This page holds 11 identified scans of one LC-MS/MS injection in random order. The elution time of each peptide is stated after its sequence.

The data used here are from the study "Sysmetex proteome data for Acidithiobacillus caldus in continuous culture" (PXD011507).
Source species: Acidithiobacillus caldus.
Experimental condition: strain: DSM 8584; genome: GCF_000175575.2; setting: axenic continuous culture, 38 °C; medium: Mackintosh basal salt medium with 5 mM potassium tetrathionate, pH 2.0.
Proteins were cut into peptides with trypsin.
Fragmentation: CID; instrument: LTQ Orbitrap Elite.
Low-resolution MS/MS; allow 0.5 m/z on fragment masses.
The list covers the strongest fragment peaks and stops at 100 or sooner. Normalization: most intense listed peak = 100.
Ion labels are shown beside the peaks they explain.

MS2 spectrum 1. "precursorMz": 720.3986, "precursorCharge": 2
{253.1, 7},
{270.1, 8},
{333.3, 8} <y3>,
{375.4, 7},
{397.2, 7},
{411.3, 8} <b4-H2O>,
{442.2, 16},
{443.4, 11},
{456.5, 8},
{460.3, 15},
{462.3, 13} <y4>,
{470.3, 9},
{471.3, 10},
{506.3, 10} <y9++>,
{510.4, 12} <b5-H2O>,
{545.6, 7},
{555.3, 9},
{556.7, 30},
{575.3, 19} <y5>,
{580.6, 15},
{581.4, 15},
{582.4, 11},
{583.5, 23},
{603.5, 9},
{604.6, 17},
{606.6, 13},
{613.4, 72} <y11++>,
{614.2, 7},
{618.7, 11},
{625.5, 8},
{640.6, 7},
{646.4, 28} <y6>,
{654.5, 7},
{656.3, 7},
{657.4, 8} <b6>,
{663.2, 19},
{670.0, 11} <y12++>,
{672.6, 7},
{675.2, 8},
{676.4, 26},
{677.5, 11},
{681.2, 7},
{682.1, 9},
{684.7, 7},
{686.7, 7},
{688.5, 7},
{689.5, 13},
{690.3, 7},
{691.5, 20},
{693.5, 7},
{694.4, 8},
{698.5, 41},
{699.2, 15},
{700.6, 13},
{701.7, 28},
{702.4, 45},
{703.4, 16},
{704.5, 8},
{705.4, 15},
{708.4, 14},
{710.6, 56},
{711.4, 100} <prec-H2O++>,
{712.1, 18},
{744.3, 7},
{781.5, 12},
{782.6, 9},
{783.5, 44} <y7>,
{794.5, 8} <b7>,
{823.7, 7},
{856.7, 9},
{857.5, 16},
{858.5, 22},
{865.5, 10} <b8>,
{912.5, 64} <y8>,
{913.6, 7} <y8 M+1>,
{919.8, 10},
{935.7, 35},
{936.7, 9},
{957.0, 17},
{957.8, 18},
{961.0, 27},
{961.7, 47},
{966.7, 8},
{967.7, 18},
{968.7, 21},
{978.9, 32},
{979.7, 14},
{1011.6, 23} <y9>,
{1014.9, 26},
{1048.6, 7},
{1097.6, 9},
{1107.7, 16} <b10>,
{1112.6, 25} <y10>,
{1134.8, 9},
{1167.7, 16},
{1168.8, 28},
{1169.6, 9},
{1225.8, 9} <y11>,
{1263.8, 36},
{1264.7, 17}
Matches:
1. TLLTVEHALEASR (99%)
Recorded at 48.9 min

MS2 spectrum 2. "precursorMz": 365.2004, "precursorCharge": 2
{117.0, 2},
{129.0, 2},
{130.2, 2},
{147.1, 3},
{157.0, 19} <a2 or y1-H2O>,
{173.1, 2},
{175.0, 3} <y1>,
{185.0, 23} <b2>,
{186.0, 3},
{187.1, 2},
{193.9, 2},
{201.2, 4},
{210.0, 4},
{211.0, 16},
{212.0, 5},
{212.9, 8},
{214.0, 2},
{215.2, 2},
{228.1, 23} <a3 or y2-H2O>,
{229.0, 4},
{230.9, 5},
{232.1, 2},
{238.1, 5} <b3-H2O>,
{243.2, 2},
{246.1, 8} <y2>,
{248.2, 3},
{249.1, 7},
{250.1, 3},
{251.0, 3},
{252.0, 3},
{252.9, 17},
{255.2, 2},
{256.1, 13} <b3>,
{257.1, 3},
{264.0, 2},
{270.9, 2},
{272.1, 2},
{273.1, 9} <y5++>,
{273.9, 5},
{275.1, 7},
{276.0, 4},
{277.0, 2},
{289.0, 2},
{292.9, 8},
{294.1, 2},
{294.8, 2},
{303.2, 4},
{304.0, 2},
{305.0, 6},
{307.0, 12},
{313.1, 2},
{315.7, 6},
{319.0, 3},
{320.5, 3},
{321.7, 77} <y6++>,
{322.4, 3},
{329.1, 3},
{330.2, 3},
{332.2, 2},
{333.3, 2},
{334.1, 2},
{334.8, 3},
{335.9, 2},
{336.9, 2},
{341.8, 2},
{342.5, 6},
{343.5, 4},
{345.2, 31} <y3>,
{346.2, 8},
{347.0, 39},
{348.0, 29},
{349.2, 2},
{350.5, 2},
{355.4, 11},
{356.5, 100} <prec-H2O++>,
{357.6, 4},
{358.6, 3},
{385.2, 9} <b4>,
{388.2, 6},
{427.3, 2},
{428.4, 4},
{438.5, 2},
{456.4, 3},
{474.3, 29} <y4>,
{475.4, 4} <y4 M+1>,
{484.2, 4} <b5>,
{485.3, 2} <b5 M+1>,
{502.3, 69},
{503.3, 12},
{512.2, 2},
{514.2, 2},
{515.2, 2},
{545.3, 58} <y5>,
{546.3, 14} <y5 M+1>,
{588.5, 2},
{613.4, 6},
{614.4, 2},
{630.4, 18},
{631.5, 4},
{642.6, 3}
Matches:
1. SPAEVAR (99%)
Recorded at 11.6 min

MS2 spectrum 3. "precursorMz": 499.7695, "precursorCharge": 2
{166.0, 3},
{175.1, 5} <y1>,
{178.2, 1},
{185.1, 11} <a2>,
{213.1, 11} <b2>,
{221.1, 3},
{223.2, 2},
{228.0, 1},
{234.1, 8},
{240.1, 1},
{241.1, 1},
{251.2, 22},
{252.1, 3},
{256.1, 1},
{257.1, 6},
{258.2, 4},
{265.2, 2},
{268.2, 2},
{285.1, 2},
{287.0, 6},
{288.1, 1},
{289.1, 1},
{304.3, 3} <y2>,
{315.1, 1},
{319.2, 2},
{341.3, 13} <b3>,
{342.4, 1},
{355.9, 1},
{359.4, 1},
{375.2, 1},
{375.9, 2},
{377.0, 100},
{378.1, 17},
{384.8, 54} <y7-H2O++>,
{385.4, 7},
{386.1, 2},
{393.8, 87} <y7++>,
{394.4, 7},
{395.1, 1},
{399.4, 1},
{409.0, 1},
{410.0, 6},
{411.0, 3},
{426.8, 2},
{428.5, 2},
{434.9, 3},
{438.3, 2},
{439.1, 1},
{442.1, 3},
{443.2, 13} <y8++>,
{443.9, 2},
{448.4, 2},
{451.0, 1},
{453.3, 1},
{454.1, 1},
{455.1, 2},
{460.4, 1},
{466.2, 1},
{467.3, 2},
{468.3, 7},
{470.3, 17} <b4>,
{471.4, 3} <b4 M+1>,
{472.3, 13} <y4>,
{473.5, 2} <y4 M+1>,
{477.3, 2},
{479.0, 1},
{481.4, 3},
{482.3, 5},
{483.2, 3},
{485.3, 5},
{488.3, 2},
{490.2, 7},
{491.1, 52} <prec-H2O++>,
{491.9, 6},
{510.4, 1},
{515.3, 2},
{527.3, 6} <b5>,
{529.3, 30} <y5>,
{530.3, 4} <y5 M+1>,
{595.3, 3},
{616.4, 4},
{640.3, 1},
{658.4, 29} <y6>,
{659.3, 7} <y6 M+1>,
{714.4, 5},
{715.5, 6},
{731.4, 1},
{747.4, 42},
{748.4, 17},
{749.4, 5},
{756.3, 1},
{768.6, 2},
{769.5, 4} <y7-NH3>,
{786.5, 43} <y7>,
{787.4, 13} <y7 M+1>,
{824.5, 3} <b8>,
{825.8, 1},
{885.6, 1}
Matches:
1. LVQEGPAER (99%)
Recorded at 24.5 min

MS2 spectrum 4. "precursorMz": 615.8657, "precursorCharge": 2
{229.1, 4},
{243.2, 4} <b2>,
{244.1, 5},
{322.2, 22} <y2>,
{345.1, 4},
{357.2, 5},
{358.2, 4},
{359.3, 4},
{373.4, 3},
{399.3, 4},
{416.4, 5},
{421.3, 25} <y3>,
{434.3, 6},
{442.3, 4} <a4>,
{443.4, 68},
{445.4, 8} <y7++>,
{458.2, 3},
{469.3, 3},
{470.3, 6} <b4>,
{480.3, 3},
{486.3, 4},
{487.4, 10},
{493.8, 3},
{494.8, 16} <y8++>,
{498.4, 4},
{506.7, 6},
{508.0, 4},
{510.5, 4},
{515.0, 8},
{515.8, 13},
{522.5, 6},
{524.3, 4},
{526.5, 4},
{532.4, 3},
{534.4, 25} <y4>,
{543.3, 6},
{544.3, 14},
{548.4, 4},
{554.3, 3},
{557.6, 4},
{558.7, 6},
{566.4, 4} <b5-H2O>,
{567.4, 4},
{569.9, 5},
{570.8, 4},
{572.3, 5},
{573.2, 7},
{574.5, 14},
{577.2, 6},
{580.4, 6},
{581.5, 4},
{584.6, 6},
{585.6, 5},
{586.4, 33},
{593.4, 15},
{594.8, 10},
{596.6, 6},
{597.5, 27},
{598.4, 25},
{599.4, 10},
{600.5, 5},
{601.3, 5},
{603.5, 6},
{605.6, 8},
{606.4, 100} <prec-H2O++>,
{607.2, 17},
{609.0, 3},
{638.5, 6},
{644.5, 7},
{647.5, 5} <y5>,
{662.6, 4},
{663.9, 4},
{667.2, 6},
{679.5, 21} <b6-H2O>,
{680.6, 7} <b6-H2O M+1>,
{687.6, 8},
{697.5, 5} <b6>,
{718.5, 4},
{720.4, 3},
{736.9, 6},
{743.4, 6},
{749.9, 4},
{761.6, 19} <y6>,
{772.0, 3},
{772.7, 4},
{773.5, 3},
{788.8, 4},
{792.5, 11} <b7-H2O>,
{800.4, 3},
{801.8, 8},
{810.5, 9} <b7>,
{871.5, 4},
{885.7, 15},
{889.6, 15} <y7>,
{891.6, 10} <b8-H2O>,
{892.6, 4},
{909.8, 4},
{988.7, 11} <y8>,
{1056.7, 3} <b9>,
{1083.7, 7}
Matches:
1. EIVQNLLVFR (99%)
Recorded at 62.7 min

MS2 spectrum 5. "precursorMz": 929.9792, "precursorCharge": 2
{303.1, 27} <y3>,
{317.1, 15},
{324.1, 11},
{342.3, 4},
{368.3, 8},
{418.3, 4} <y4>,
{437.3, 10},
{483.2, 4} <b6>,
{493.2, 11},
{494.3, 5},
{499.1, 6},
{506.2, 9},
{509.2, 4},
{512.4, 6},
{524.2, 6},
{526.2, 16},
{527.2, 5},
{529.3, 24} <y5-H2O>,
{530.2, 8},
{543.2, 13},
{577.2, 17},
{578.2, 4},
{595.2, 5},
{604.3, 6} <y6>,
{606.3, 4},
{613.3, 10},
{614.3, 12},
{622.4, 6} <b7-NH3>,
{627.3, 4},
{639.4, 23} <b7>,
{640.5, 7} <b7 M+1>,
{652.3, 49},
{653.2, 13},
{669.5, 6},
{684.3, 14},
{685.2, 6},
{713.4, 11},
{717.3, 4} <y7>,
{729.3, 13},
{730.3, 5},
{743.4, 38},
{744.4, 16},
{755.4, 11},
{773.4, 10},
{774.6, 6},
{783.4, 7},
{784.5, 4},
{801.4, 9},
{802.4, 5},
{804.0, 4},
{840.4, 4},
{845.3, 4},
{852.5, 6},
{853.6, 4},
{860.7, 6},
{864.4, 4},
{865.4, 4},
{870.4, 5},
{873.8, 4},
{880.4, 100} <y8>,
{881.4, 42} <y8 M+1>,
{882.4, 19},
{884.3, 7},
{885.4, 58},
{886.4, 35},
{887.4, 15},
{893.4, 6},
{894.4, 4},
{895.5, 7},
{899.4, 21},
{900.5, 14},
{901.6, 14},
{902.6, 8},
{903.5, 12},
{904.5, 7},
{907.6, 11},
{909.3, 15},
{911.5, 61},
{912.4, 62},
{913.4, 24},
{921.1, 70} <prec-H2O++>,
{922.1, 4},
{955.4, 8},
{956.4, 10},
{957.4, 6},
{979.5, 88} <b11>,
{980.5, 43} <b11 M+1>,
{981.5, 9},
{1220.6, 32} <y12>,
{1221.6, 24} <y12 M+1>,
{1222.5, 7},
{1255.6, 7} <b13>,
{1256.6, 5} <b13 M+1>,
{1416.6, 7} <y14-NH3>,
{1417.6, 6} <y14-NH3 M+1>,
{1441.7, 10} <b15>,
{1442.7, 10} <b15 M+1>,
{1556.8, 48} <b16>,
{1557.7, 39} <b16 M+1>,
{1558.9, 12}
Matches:
1. LGAAIGRPGADYLGEDAGR (99%)
Recorded at 42.9 min

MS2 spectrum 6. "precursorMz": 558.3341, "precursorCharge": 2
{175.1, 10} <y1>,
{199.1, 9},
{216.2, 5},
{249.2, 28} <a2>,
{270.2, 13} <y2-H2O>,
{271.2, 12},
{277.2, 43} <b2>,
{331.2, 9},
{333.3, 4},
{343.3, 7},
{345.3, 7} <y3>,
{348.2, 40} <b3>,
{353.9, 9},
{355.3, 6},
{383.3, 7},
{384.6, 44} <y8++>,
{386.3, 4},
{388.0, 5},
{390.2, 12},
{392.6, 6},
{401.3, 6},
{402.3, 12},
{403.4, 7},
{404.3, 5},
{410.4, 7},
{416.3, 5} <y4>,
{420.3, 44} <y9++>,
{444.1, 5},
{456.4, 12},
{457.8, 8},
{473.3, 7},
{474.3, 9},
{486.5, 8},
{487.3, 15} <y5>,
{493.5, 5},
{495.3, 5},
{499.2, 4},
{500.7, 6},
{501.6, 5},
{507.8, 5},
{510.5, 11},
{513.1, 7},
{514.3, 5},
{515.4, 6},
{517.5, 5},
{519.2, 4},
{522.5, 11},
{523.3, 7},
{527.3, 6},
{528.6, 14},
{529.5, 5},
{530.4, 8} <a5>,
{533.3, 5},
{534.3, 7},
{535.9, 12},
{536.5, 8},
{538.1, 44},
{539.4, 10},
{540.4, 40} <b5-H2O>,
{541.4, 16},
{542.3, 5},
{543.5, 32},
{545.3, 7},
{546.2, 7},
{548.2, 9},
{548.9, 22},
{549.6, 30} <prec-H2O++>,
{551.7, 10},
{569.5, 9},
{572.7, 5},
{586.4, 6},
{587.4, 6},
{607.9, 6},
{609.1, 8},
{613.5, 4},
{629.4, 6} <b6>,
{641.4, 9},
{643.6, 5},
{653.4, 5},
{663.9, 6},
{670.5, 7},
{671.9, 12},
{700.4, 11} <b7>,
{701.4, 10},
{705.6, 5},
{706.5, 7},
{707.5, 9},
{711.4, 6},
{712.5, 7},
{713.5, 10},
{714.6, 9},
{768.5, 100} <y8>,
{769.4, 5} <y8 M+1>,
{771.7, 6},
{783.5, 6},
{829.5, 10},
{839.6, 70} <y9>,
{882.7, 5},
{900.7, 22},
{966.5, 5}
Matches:
1. YLAPLAAAGLR (99%)
Recorded at 52.8 min

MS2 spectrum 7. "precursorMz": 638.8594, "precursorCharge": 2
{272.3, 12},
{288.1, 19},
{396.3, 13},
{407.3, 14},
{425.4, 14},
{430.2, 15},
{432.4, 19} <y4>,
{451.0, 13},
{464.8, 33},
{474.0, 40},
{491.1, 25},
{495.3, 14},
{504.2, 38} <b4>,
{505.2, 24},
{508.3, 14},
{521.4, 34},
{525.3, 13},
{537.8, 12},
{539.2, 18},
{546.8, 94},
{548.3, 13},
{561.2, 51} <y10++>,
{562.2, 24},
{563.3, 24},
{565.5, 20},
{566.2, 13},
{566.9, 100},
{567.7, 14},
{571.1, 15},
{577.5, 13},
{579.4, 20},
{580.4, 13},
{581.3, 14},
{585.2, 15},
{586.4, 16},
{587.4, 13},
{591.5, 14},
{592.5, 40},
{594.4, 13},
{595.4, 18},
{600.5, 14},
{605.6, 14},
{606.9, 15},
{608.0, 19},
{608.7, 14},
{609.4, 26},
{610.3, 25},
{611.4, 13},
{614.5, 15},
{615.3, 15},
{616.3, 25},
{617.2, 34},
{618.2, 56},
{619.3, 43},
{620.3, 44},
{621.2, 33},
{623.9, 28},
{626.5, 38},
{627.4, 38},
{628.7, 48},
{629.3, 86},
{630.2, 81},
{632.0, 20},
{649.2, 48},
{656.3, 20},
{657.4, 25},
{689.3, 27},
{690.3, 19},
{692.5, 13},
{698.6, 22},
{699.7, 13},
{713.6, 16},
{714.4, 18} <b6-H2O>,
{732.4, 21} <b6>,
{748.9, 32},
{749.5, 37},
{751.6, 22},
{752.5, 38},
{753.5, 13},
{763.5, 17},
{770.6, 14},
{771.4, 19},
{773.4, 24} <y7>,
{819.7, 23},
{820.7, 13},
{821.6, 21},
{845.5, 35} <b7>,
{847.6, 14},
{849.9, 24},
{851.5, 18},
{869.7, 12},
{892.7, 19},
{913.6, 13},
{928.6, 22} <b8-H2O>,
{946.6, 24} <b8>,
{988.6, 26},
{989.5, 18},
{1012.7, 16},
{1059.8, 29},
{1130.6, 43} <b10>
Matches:
1. RFAEPMITLAK (98%)
Recorded at 46.9 min

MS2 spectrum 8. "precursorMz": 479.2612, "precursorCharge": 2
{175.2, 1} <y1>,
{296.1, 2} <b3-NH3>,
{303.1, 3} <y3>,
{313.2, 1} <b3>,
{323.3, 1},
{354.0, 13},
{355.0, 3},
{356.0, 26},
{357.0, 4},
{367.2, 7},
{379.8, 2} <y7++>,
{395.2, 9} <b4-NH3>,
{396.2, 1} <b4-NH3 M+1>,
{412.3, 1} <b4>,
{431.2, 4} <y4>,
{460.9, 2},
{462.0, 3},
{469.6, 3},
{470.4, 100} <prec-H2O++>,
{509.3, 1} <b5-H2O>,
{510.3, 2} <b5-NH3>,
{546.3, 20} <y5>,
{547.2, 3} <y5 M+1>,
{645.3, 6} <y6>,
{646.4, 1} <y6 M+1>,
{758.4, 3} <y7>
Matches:
1. QALVDQGAR (99%)
Recorded at 24.7 min

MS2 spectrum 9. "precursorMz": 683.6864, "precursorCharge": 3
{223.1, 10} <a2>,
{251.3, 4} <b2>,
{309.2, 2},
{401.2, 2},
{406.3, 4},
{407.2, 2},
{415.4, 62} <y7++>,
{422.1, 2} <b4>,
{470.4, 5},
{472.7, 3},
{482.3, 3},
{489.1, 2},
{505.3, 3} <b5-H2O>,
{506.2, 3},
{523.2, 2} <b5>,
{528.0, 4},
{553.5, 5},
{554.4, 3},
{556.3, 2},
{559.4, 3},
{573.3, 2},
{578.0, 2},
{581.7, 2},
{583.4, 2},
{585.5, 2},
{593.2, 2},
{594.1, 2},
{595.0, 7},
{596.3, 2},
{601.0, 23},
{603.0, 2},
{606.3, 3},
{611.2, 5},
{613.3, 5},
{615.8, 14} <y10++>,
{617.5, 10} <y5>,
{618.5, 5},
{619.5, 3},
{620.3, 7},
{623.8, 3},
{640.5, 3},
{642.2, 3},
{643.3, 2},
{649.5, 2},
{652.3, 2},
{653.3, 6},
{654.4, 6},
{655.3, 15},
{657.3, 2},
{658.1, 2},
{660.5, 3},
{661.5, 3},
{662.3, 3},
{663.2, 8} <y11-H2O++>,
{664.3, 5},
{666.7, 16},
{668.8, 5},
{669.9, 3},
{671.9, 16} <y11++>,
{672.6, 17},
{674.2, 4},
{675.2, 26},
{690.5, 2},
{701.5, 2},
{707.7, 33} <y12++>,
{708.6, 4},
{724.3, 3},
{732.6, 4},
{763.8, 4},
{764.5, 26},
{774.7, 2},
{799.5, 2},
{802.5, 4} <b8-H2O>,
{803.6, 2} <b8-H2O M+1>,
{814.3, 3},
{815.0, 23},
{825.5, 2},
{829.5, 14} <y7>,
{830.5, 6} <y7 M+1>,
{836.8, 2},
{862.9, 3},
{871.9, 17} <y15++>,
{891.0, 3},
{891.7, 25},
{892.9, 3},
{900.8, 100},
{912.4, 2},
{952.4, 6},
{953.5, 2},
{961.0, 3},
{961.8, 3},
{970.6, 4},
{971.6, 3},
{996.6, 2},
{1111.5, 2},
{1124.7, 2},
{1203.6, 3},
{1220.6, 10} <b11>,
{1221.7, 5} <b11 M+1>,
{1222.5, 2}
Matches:
1. SYGNTIALREDPDSVRQK (99%)
Recorded at 36.2 min

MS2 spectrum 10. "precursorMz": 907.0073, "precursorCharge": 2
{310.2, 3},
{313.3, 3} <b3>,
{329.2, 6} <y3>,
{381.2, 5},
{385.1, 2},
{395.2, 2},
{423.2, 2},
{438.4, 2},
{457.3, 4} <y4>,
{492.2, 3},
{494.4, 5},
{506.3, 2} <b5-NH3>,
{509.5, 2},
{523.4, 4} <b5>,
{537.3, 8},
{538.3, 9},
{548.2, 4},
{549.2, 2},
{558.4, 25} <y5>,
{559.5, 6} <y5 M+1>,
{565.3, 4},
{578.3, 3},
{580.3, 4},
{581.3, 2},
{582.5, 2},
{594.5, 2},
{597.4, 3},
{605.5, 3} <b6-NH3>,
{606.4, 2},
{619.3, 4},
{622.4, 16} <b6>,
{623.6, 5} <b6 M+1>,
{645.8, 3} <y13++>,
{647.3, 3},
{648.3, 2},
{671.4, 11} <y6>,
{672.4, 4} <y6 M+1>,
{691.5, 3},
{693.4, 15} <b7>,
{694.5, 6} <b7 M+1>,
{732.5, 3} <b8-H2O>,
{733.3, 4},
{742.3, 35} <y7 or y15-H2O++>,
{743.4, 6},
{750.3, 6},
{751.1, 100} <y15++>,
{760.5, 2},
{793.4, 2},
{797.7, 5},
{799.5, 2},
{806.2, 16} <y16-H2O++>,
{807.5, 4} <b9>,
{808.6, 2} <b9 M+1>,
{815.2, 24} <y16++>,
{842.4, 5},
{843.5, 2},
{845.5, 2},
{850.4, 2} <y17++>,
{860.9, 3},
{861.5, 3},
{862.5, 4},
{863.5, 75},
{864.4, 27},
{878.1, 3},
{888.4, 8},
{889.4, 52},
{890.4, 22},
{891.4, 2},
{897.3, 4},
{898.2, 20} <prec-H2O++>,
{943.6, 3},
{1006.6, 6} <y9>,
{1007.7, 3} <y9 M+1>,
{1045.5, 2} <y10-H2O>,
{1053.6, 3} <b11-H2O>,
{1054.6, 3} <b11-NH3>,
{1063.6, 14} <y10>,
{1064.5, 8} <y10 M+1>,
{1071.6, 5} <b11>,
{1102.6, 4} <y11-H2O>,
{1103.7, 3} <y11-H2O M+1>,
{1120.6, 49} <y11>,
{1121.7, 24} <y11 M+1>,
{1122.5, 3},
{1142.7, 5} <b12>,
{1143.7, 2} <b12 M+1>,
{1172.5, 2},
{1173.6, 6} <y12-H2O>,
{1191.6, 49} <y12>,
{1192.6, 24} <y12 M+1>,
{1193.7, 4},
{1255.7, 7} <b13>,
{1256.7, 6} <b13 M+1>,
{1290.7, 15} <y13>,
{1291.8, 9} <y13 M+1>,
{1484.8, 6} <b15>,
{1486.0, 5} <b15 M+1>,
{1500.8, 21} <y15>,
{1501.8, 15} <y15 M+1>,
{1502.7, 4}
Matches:
1. IAQPIVAGGTYAITQGPR (99%)
Recorded at 49.6 min

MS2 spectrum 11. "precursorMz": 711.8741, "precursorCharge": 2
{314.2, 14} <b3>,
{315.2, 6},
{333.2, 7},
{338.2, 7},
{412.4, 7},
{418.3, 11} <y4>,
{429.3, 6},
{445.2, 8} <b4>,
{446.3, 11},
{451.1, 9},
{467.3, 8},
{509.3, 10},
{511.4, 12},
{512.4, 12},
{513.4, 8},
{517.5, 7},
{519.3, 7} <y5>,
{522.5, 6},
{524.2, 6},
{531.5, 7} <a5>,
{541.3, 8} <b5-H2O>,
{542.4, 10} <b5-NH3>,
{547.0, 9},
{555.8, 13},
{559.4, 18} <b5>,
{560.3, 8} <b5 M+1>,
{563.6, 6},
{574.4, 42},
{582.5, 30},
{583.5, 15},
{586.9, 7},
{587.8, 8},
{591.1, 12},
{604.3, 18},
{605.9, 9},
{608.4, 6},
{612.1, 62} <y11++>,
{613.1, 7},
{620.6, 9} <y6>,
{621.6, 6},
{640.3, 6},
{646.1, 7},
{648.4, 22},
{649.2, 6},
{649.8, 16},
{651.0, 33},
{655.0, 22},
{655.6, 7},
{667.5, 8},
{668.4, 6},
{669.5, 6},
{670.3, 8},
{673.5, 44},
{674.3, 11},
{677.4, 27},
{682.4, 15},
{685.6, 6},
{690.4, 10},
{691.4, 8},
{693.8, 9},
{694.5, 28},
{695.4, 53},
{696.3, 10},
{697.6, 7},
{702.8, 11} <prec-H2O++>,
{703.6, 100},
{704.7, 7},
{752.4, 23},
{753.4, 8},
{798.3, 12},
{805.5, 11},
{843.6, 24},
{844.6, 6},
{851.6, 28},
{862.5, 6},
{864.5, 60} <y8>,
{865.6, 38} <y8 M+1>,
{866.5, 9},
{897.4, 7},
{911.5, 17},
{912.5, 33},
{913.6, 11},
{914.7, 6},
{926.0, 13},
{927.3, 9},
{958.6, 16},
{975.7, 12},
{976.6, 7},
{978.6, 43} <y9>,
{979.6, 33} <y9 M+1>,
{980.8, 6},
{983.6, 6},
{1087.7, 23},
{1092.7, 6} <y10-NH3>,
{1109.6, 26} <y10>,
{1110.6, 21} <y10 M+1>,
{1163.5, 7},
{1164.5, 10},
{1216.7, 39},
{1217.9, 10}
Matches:
1. SLIMNPM[+15.9949]TTGLTK (99%)
Recorded at 46.0 min